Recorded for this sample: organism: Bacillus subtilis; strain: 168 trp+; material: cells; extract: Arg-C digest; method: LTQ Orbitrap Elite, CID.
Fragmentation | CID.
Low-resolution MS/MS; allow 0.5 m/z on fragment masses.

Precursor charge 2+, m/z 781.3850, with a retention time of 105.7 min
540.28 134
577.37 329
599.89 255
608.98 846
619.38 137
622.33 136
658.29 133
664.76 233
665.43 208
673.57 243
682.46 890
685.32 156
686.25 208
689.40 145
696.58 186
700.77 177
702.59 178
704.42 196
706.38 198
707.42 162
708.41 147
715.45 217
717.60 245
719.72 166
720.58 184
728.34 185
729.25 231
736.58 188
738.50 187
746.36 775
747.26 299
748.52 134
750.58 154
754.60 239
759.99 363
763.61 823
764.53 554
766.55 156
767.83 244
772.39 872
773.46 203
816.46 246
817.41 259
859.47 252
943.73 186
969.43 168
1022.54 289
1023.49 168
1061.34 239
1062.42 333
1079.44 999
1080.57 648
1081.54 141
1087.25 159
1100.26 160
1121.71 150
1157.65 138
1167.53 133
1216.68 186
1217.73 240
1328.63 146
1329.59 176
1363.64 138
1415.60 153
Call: VVFHGYLPNEGDSK [99%]
PTMs: none
Calculated mass: 1560.7573 Da
Error: -1.2 ppm
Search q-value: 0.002
Precursor neutral mass: 1560.755 Da
Stretches of unproven order: P8-D12
What each peak is: 746.36: y7; 859.47: y8; 1022.54: y9; 1079.44: y10; 1216.68: y11; 608.98: y11^2; 1363.64: y12; 682.46: y12^2; 540.28: b5; 816.46: b7; 1328.63: b12; 1415.60: b13; 728.34: y7-H2O; 685.32: b6-H2O; 772.39: p-H2O^2; 747.26: y7 iso1; 1023.49: y9 iso1; 1080.57: y10 iso1